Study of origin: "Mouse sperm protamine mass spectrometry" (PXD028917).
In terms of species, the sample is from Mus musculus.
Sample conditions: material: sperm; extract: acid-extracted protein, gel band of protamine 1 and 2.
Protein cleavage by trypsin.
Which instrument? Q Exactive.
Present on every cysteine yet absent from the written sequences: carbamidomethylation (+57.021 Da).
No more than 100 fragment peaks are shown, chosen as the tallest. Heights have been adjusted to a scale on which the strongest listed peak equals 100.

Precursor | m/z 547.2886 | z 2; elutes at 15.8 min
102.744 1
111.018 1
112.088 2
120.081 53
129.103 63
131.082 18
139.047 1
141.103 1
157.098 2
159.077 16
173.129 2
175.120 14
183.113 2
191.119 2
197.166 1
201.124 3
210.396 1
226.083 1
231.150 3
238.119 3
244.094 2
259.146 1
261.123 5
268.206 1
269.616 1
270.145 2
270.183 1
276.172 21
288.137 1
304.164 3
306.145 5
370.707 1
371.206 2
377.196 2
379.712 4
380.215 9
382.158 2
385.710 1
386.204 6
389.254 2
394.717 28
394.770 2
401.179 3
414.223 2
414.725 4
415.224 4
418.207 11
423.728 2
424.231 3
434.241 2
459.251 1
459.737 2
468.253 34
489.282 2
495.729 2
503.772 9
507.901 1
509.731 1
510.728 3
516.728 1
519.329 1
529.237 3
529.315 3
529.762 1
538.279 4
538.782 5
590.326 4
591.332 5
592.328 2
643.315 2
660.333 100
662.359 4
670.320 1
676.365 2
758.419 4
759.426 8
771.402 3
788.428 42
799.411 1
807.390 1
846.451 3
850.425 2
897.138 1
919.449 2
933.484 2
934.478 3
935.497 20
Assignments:
ion	m/z
Imm-R-NH3	112.09
Imm-F	120.08
a2+	131.08
b2+	159.08
y1+	175.12
internal EN-H2O	226.08
internal EN	244.09
internal FK	276.17
b3-H2O+	288.14
y2+	304.16
b3+	306.15
y6-H2O++	385.71
y6-NH3++	386.20
internal FKL	389.25
y6++	394.72
y3-NH3+	401.18
y3+	418.21
b4+	434.24
y7-H2O++	459.25
y7-NH3++	459.74
y7++	468.25
y8++	503.77
y4-H2O+	529.24
b5-H2O+	529.32
prec-H2O++	538.28
prec-H2O++ 13C	538.78
y5+	660.33
b6+	676.37
y6-NH3+	771.40
y6+	788.43
b8+	919.45
y7+	935.50
Call: SAFKLENER (99%)
Calculated mass: 1092.5564 Da; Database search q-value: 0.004; From protein: Outer dense fiber protein 2 (Odf2, A3KGV1); Protein's organism: Mus musculus; Measured neutral mass: 1092.563 Da; Cleavage: one end was not made by the enzyme